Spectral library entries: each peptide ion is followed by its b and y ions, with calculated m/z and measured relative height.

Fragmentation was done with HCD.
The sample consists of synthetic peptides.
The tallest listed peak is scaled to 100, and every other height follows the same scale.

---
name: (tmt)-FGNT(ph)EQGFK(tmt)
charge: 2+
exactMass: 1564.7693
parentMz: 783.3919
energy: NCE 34
m_z: [376.28,377.24,434.26,523.34,548.30,580.37,708.42,729.32,837.47,858.36,986.42,1190.51]
relInt: [100,72,29,29,65,89,59,5,75,5,8,7]
ann: ["y1","b1","b2","y2","b3","y3","y4","b4","y5","b5","b6","b8"]

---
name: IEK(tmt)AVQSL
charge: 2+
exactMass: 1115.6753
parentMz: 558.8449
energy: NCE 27
m_z: [132.10,219.13,243.13,336.22,347.19,385.75,449.78,493.30,502.30,600.39,671.43,770.50,874.56,898.56]
relInt: [14,32,28,21,46,17,39,21,11,16,30,100,11,29]
ann: ["y1","y2","b2","b4^2+","y3","b5^2+","b6^2+","b7^2+","y7^2+","b3","b4","b5","y6","b6"]

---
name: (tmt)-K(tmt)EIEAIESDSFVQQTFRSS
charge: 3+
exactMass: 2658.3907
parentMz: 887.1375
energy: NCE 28
m_z: [349.18,358.74,415.28,427.21,479.80,496.25,515.32,571.86,597.30,636.38,679.90,725.36,737.41,780.93,853.42,854.46,904.00,952.48,958.60,968.03,1029.63,1032.06,1099.55,1142.72,1156.11,1186.59,1271.76,1301.61,1388.64,1517.69]
relInt: [12,15,21,4,41,13,60,78,22,100,24,25,93,52,47,58,60,27,5,25,8,13,12,4,7,30,5,9,18,12]
ann: ["y3","b2^2+","b3^2+","y7^2+","b4^2+","y4","b5^2+","b6^2+","y5","b7^2+","b8^2+","y6","b9^2+","b10^2+","y7","b11^2+","b12^2+","y8","b4","b13^2+","b5","b14^2+","y9","b6","b16^2+","y10","b7","y11","y12","y13"]

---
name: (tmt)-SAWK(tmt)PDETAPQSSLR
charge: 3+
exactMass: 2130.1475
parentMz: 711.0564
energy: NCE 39
m_z: [175.12,288.20,317.20,375.24,388.24,462.27,466.29,572.33,574.32,636.85,687.38,722.90,758.42,779.43,835.45,859.46,872.46,878.97,907.98,931.58,979.03,988.51,1103.53,1200.59]
relInt: [43,5,18,5,25,7,41,75,23,20,55,36,11,11,11,18,9,5,9,5,11,100,5,57]
ann: ["y1","y2","b1","y3","b2","y4","b4^2+","b6^2+","b3","b7^2+","y6","b9^2+","y7","y12^2+","b11^2+","y8","y13^2+","b12^2+","y14^2+","b4","b14^2+","y9","y10","y11"]